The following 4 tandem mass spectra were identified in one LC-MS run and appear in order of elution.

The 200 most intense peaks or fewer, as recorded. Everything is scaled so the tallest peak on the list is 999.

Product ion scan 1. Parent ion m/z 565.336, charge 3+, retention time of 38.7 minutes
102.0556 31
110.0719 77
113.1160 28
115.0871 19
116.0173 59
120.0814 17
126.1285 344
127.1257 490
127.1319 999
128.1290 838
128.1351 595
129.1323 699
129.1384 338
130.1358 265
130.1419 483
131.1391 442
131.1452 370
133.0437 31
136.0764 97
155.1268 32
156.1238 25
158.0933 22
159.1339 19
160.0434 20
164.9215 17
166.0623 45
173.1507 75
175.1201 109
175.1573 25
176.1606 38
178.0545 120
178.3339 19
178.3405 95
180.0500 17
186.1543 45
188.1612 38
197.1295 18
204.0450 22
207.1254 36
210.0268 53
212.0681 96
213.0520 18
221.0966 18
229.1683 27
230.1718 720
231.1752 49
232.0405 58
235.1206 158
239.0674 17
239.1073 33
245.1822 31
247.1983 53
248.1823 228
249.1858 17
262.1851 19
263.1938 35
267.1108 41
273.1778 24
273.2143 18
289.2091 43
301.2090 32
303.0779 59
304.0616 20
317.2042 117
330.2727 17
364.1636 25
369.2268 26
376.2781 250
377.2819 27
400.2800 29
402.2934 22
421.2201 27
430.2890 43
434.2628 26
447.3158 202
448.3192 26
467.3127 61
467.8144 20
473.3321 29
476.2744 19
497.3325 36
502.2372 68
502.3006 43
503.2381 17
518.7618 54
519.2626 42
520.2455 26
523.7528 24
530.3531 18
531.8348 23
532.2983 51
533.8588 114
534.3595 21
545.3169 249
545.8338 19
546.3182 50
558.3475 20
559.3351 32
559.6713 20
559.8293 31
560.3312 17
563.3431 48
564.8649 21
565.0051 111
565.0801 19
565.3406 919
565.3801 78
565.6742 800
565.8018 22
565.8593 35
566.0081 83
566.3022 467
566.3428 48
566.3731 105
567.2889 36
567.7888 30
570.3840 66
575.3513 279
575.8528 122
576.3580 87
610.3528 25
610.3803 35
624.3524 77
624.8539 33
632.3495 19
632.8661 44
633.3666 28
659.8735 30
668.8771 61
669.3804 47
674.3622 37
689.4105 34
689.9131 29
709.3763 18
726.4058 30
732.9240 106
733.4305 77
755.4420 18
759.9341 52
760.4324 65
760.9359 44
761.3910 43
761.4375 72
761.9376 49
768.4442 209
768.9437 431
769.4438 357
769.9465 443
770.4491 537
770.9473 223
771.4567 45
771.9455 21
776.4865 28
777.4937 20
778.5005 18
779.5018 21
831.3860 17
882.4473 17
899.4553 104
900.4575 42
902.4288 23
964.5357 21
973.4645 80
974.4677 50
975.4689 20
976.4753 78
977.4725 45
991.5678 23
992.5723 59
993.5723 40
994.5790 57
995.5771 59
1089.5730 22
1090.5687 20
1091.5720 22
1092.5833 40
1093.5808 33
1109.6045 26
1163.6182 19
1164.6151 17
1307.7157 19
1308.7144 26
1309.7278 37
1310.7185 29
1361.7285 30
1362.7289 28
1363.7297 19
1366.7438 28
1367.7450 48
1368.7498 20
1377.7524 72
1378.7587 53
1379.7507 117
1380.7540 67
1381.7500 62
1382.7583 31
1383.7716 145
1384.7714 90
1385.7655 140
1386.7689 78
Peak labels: 102.0556 imm E, 126.1285 reporter, 127.1257 reporter, 127.1319 reporter, 128.1290 reporter, 128.1351 reporter, 129.1323 reporter, 129.1384 reporter, 130.1358 reporter, 130.1419 reporter, 131.1391 reporter, 131.1452 reporter, 230.1718 cleaved tag, 231.1752 cleaved tag iso1, 289.2091 a1, 317.2042 b1, 376.2781 y1, 377.2819 y1 iso1, 402.2934 a2, 430.2890 b2, 447.3158 y2, 448.3192 y2 iso1, 467.3127 y4^2, 467.8144 y4^2 iso1, 531.8348 y5^2, 545.3169 b3, 546.3182 b3 iso1, 558.3475 y3-18, 559.3351 precursor-18^3, 559.6713 precursor-18^3 iso1, 559.8293 b6^2, 560.3312 b6^2 iso1, 565.3406 precursor^3, 565.6742 precursor^3 iso1, 566.0081 precursor^3 iso2, 566.3428 precursor^3 iso3, 575.3513 y6^2, 575.8528 y6^2 iso1, 576.3580 y6^2 iso2, 624.3524 b7^2, 624.8539 b7^2 iso1, 632.3495 b4, 632.8661 y7^2, 633.3666 y7^2 iso1, 659.8735 b8^2, 689.4105 y8^2, 689.9131 y8^2 iso1, 761.3910 b5
Best candidate: (+229.16)-SIDSEK(+229.16)EAK(+229.16)
How sure: secure
Other contenders: none found

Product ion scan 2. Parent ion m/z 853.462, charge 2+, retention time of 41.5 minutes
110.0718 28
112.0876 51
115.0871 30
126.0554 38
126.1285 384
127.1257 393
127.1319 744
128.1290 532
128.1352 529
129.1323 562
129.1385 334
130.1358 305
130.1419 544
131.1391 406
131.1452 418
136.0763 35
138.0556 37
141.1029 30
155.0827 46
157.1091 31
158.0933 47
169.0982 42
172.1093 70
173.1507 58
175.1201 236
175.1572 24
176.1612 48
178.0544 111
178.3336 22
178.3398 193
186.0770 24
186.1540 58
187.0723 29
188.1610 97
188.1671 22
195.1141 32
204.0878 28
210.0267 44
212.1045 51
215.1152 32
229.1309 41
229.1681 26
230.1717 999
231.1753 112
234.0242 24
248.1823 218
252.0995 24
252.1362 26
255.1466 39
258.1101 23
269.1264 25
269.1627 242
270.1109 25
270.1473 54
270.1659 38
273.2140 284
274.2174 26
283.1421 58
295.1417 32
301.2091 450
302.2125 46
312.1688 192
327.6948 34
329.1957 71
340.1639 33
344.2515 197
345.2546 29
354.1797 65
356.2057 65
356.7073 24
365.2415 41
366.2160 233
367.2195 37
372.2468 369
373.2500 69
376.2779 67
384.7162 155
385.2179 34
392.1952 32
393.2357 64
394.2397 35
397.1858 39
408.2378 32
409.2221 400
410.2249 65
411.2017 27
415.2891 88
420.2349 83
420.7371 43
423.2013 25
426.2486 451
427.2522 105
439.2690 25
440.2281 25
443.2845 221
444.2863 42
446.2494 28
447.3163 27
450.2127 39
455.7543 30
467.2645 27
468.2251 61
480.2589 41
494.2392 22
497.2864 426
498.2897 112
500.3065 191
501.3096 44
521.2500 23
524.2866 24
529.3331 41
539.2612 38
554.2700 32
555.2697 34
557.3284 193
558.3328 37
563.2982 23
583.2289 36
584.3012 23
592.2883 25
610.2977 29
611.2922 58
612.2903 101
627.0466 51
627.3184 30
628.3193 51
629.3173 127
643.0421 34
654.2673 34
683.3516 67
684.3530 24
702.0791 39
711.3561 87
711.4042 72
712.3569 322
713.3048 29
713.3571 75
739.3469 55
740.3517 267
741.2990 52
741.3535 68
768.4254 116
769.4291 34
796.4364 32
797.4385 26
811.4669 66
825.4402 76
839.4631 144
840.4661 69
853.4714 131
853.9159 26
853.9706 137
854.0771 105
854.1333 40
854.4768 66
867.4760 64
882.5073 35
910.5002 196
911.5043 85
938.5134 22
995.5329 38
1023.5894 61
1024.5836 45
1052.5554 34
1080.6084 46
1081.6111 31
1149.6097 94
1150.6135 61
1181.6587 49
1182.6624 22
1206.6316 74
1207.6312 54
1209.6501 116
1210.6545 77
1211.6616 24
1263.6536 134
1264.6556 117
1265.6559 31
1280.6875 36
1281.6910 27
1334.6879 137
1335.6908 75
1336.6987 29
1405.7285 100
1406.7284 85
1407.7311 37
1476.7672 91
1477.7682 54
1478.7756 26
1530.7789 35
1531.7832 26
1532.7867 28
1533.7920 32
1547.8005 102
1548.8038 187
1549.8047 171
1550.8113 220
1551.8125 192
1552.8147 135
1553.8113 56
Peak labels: 112.0876 imm R-17, 126.1285 reporter, 127.1257 reporter, 127.1319 reporter, 128.1290 reporter, 128.1352 reporter, 129.1323 reporter, 129.1385 reporter, 130.1358 reporter, 130.1419 reporter, 131.1391 reporter, 131.1452 reporter, 141.1029 internal AP-28, 155.0827 internal GP, 157.1091 y1-18, 158.0933 y1-17, 169.0982 internal AP, 175.1201 y1, 187.0723 internal GE, 195.1141 internal PP, 212.1045 internal GGP, 215.1152 y2-17, 230.1717 cleaved tag, 231.1753 cleaved tag iso1, 252.1362 internal PPG, 258.1101 internal GEA, 269.1264 internal GGPG, 273.2140 a1, 274.2174 a1 iso1, 283.1421 internal AGGP, 301.2091 b1, 302.2125 b1 iso1, 312.1688 y3-17, 329.1957 y3, 344.2515 a2, 345.2546 a2 iso1, 354.1797 internal PGGAA, 372.2468 b2, 373.2500 b2 iso1, 408.2378 y4-18, 409.2221 y4-17, 410.2249 y4-17 iso1, 415.2891 a3, 426.2486 y4, 427.2522 y4 iso1, 443.2845 b3, 444.2863 b3 iso1, 467.2645 internal PGGAAL, 480.2589 y5-17, 497.2864 y5, 498.2897 y5 iso1, 500.3065 b4, 501.3096 b4 iso1, 529.3331 a5, 557.3284 b5, 558.3328 b5 iso1, 683.3516 y7, 684.3530 y7 iso1, 711.4042 b7, 768.4254 b8, 769.4291 b8 iso1, 796.4364 y8, 797.4385 y8 iso1, 811.4669 a9, 839.4631 b9, 840.4661 b9 iso1, 853.4714 precursor^2, 853.9706 precursor^2 iso1, 854.4768 precursor^2 iso2, 867.4760 y9, 882.5073 a10, 910.5002 b10, 911.5043 b10 iso1, 938.5134 y10, 995.5329 y11, 1023.5894 b11, 1024.5836 b11 iso1, 1052.5554 y12, 1080.6084 b12, 1081.6111 b12 iso1, 1149.6097 y13, 1150.6135 y13 iso1, 1181.6587 a13, 1182.6624 a13 iso1, 1206.6316 y14, 1207.6312 y14 iso1, 1209.6501 b13, 1210.6545 b13 iso1, 1211.6616 b13 iso2, 1263.6536 y15, 1264.6556 y15 iso1, 1265.6559 y15 iso2, 1280.6875 b14, 1281.6910 b14 iso1, 1334.6879 y16, 1335.6908 y16 iso1, 1336.6987 y16 iso2, 1405.7285 y17, 1406.7284 y17 iso1, 1407.7311 y17 iso2
Best candidate: (+229.16)-AAAGGPGGAALGEAPPGR
How sure: secure
Other contenders: none found

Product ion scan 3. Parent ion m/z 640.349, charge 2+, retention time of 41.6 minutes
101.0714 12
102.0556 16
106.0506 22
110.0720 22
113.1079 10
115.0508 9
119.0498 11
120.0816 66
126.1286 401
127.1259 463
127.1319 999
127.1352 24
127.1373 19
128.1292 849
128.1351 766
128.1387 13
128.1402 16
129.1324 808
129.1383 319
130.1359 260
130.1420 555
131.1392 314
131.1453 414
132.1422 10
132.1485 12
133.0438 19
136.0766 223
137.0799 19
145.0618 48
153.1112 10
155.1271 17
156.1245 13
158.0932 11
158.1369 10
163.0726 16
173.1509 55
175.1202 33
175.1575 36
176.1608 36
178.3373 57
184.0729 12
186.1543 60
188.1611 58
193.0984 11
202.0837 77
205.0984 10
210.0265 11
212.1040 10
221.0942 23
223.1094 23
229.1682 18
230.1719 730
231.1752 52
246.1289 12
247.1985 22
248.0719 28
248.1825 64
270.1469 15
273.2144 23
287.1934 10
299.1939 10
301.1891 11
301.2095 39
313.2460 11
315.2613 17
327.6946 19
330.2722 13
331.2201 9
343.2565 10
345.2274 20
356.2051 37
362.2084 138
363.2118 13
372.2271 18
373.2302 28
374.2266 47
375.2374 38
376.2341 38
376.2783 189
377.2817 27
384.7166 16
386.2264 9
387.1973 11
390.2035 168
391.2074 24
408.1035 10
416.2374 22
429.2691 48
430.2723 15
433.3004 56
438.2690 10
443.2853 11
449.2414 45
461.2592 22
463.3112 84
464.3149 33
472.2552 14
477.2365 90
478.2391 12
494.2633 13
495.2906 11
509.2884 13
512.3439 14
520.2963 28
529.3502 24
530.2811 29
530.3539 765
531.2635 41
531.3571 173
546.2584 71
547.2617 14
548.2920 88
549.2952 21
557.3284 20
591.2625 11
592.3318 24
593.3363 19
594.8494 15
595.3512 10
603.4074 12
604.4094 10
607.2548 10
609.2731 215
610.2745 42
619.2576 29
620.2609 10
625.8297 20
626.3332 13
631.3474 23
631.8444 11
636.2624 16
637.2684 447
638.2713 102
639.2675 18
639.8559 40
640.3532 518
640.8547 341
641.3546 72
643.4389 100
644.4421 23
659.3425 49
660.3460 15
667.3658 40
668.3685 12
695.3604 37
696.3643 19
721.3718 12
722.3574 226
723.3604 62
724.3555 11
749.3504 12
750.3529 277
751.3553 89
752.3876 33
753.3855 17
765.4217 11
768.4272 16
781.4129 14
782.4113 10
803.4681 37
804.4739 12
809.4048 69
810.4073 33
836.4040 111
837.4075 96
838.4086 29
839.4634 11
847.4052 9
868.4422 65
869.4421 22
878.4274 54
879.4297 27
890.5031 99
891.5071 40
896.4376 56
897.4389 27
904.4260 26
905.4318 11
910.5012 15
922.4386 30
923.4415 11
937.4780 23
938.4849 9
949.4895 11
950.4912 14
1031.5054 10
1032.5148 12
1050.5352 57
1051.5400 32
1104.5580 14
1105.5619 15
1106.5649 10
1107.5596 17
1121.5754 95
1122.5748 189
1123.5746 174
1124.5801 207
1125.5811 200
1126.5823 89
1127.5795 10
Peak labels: 126.1286 reporter, 127.1259 reporter, 127.1319 reporter, 127.1352 reporter, 127.1373 reporter, 128.1292 reporter, 128.1351 reporter, 128.1387 reporter, 128.1402 reporter, 129.1324 reporter, 129.1383 reporter, 130.1359 reporter, 130.1420 reporter, 131.1392 reporter, 131.1453 reporter, 132.1422 reporter iso1, 132.1485 reporter iso1, 133.0438 imm C(cam), 230.1719 cleaved tag, 231.1752 cleaved tag iso1, 362.2084 a1, 363.2118 a1 iso1, 376.2783 y1, 377.2817 y1 iso1, 390.2035 b1, 391.2074 b1 iso1, 433.3004 y2, 449.2414 a2, 477.2365 b2, 478.2391 b2 iso1, 512.3439 y3-18, 530.3539 y3, 531.3571 y3 iso1, 609.2731 a3, 610.2745 a3 iso1, 619.2576 b3-18, 620.2609 b3-18 iso1, 631.3474 precursor-18^2, 631.8444 precursor-18^2 iso1, 637.2684 b3, 638.2713 b3 iso1, 640.3532 precursor^2, 640.8547 precursor^2 iso1, 641.3546 precursor^2 iso2, 643.4389 y4, 644.4421 y4 iso1, 722.3574 a4, 723.3604 a4 iso1, 750.3529 b4, 751.3553 b4 iso1, 803.4681 y5, 804.4739 y5 iso1, 847.4052 b5, 890.5031 y6, 891.5071 y6 iso1, 904.4260 b6, 905.4318 b6 iso1
Best candidate: (+229.16)-C(+57.02)SC(+57.02)LPGK(+229.16)
How sure: secure
Other contenders: none found

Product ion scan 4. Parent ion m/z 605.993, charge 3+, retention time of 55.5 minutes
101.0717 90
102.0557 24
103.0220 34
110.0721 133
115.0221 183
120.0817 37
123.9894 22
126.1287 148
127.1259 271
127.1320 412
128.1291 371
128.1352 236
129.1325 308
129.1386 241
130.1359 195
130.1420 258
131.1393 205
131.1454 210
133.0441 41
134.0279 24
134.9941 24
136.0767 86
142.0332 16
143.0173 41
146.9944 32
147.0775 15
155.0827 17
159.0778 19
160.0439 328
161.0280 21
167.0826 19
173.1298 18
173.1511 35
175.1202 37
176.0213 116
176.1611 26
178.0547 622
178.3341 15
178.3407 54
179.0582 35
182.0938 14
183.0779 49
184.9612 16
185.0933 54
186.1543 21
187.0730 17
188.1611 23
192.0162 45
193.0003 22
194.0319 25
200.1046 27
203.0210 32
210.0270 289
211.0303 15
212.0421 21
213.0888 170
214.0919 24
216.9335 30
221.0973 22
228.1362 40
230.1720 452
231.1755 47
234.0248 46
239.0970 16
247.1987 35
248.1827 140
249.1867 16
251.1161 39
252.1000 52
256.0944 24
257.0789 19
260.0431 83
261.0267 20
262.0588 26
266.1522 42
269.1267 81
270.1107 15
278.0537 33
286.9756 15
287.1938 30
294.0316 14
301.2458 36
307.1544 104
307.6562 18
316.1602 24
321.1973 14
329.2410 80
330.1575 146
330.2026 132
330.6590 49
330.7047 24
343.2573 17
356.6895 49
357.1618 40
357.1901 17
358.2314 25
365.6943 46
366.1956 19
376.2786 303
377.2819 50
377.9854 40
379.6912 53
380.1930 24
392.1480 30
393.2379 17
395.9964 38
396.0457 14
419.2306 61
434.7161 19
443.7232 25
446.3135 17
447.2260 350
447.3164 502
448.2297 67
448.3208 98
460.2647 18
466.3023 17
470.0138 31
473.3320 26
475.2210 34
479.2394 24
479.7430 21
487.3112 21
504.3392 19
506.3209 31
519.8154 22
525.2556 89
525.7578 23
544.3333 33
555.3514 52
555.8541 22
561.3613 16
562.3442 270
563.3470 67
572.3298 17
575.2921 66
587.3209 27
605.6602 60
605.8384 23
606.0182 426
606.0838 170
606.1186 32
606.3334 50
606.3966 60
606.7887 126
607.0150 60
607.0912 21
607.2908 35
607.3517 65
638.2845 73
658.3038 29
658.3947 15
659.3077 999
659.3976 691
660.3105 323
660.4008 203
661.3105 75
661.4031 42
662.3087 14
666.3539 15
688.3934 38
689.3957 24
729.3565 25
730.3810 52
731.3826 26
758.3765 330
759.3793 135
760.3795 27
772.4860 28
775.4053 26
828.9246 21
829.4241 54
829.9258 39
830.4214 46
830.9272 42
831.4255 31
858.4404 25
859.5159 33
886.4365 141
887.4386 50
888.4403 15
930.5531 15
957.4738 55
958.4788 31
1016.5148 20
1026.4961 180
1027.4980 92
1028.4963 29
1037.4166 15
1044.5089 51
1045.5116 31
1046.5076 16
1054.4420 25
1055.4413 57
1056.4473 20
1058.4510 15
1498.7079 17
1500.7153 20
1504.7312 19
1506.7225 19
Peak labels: 101.0717 imm Q, 126.1287 reporter, 127.1259 reporter, 127.1320 reporter, 128.1291 reporter, 128.1352 reporter, 129.1325 reporter, 129.1386 reporter, 130.1359 reporter, 130.1420 reporter, 131.1393 reporter, 131.1454 reporter, 133.0441 imm C(cam), 159.0778 internal AS, 185.0933 internal PD-28, 187.0730 internal DA, 200.1046 internal QA, 213.0888 internal PD, 214.0919 internal PD iso1, 228.1362 internal VQ, 230.1720 cleaved tag, 231.1755 cleaved tag iso1, 287.1938 b1, 321.1973 y4-18^2, 330.2026 y4^2, 330.7047 y4^2 iso1, 376.2786 y1, 377.2819 y1 iso1, 419.2306 a2, 447.2260 b2, 447.3164 y2, 448.2297 b2 iso1, 448.3208 y2 iso1, 544.3333 y3-18, 562.3442 y3, 563.3470 y3 iso1, 659.3077 b4, 659.3976 y4, 660.3105 b4 iso1, 660.4008 y4 iso1, 661.3105 b4 iso2, 661.4031 y4 iso2, 662.3087 b4 iso3, 730.3810 a5, 731.3826 a5 iso1, 758.3765 b5, 759.3793 b5 iso1, 760.3795 b5 iso2, 772.4860 y5, 858.4404 a6, 859.5159 y6, 886.4365 b6, 887.4386 b6 iso1, 888.4403 b6 iso2, 930.5531 y7, 957.4738 b7, 958.4788 b7 iso1, 1016.5148 a8, 1026.4961 b8-18, 1027.4980 b8-18 iso1, 1028.4963 b8-18 iso2, 1044.5089 b8, 1045.5116 b8 iso1, 1046.5076 b8 iso2
Best candidate: (+229.16)-GC(+57.02)PDVQASLPDAK(+229.16)
How sure: secure
Other contenders: none found

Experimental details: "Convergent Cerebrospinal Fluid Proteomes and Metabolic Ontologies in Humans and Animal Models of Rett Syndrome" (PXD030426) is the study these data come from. Species listed for the study: Homo sapiens and Rattus norvegicus. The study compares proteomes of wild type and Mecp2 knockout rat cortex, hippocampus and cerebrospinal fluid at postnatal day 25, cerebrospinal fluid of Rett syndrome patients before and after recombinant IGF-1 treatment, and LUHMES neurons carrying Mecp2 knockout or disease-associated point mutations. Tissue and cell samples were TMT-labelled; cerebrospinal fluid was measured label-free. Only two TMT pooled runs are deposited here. Tissue lysed in 8 M urea Tris buffer with protease and phosphatase inhibitors, trypsin digested overnight, TMT labelled and pooled; analysed on Orbitrap Fusion Lumos. Digest: trypsin. The peptide ions were fragmented by HCD; the mass spectrometer was Orbitrap Fusion Lumos.